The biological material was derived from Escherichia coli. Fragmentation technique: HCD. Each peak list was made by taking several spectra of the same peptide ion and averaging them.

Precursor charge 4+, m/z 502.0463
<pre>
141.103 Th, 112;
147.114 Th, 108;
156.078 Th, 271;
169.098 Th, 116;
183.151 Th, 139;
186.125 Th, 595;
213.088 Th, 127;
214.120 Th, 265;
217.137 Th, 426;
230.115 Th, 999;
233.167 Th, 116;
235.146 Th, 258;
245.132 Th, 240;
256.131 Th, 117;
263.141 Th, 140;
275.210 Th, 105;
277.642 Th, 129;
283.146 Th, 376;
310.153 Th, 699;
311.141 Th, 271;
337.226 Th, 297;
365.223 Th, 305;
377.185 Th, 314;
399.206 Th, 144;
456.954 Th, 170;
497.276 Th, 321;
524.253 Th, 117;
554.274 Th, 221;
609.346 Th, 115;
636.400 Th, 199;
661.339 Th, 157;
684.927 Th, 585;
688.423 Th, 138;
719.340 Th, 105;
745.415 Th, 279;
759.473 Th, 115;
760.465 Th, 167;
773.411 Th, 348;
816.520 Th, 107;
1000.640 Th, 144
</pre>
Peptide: NVYFIPSALALKNWLKK, 99%
PTMs: none
Molecular formula: C98H153N23O22
Theoretical neutral mass: 2004.1561 Da
Share of listed intensity explained: 30%
Bonds covered: 10 of 16
Organism: Escherichia coli
Explained peaks: y1 = 147.114, a2 = 186.125, b2 = 214.120, internal-PSA = 256.131, y2 = 275.210, b3 = 377.185, y12+++ = 456.954, b4 = 524.253, y11++ = 636.400, y12++ = 684.927, y5 = 688.423, y6 = 816.520, y8 = 1000.640